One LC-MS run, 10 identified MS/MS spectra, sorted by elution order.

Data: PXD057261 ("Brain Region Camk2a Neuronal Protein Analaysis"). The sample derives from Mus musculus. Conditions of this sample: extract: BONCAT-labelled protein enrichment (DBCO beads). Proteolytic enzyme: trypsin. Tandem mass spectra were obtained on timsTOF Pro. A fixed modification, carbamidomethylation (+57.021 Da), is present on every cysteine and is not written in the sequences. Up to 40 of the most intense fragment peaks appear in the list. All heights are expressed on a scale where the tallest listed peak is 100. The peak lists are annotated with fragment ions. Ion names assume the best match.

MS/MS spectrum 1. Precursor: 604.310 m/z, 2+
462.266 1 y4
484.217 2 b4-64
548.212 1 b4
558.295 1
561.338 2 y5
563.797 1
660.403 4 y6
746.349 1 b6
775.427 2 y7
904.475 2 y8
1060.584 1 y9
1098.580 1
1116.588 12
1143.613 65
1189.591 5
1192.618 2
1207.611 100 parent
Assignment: M[+15.9949]REDVVSSIR (good, 90%)
Order not fixed by the main ion series: S7-R10

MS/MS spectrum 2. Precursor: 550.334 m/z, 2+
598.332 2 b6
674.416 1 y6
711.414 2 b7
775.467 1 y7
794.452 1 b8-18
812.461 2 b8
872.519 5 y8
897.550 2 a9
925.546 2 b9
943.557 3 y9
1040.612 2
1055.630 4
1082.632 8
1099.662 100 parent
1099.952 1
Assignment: RAPTTALTLR (good, 90%)
Order not fixed by the main ion series: T5-A6

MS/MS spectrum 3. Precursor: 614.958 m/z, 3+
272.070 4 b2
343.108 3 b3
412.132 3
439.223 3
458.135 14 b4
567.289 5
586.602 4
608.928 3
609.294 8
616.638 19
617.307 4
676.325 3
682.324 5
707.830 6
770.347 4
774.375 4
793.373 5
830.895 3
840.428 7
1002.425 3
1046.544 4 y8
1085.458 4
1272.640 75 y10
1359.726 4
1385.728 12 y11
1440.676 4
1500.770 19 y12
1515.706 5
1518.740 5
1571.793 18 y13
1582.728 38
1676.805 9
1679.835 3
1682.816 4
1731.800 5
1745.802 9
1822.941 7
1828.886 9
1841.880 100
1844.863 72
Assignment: [-17.0265]-QCADLPEEDEELRKK (good, 90%)
Order not fixed by the main ion series: Q1-C2, P6-E7, E8-K15

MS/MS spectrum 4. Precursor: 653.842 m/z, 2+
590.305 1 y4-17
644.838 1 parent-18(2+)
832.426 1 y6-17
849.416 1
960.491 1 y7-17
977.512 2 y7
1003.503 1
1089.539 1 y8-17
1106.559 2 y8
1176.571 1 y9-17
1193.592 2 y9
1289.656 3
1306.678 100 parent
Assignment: LSEQELEFRR (good, 90%)
Order not fixed by the main ion series: Q4-R10

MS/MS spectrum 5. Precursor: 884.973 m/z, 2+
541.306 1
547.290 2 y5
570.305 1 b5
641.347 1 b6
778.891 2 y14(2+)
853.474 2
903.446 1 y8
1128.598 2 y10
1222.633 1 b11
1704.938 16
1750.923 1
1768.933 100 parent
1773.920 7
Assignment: LVIEDAPKPCVPVGM[+15.9949]K (good, 90%)
Order not fixed by the main ion series: L1-V2, I3-D5, P7-K8, P9-V11, P12-K16

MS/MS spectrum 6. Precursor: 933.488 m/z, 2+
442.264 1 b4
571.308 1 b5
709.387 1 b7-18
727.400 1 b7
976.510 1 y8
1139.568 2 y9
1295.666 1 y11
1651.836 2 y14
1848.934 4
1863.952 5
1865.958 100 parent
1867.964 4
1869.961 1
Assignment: LTNLEGVYNSETEKLR (good, 90%)
Order not fixed by the main ion series: L1-T2, N3-L4, G6-V7, N9-R16

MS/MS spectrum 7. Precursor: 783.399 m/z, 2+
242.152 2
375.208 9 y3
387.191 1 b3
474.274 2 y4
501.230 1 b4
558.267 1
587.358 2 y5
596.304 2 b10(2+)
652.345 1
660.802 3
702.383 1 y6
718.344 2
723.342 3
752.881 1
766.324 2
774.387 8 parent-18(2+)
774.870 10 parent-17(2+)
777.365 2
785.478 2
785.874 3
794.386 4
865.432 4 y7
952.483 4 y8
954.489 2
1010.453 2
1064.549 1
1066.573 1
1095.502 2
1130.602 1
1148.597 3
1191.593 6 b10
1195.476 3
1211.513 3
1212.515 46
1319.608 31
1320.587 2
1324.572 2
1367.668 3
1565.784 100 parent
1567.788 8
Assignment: EKENLSYDLVPMK (firm, 99%)
Order not fixed by the main ion series: E1-E3, P11-K13

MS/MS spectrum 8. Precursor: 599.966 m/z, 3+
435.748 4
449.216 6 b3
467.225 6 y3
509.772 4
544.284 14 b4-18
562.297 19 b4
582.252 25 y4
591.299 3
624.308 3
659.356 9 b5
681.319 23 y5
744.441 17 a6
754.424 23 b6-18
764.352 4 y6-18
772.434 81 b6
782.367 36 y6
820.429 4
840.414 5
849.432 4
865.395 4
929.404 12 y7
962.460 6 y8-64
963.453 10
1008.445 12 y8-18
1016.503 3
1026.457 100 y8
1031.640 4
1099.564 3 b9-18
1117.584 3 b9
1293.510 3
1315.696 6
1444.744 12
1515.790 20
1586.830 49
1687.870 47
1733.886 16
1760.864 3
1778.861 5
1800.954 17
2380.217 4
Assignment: EYRIPLPM[+15.9949]TVDEYR (firm, 99%)
Order not fixed by the main ion series: E1-R3, E12-R14

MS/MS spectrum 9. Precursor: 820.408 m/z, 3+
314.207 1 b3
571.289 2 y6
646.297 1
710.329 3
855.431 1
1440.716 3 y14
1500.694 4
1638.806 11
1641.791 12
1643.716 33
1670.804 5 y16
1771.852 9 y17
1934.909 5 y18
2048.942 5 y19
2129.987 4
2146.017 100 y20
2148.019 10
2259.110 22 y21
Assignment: SLLPNYTTEGERLEEGVAGGPNR (good, 90%)
Order not fixed by the main ion series: S1-L2, T8-E9, G10-V17, A18-R23

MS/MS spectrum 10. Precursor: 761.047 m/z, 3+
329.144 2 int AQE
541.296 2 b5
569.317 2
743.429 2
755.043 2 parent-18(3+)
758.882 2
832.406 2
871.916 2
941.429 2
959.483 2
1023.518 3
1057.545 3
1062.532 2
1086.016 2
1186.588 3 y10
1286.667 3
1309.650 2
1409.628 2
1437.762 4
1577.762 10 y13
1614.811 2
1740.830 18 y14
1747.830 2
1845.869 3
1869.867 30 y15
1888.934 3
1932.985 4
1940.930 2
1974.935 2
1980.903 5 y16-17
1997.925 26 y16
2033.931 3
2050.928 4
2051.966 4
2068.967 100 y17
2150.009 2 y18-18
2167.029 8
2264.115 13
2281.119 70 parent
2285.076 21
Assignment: LVAQEYYEVLDHCSSILNK (good, 90%)
Order not fixed by the main ion series: L1-V2, Y7-V9, L10-K19